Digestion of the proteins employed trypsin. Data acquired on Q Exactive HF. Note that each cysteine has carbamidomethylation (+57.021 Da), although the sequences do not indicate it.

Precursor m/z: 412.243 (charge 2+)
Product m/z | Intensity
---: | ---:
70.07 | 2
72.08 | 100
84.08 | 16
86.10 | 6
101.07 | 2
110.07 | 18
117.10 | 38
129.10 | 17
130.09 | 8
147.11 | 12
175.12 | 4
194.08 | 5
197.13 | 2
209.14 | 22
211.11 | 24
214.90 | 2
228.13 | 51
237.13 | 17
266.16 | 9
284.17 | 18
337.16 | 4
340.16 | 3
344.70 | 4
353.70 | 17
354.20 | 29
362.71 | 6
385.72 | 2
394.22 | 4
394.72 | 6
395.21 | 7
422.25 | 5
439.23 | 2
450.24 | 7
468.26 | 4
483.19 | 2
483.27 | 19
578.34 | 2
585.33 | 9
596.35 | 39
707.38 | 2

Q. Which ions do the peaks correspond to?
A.
147.11  y1 +K
284.17  y2 +H
483.27  y4 +AQ
596.35  y5 +I
362.71  y6++ +Q
228.13  b2 +VQ
129.10  y1-H2O
130.09  y1-NH3
266.16  y2-H2O
394.22  y3-H2O
707.38  y6-NH3
354.20  y6-NH3++
211.11  b2-NH3
337.16  AQH internal
450.24  IAQH internal
72.08  Imm-V
84.08  Imm-K-NH3
86.10  Imm-L/I
101.07  Imm-Q
110.07  Imm-H

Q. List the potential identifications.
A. VQIAQHK, 99%

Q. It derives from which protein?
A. RNA-binding protein cabeza (A0A7M7GBD5), residues 273 to 279; number of other genes with the same peptide: 1.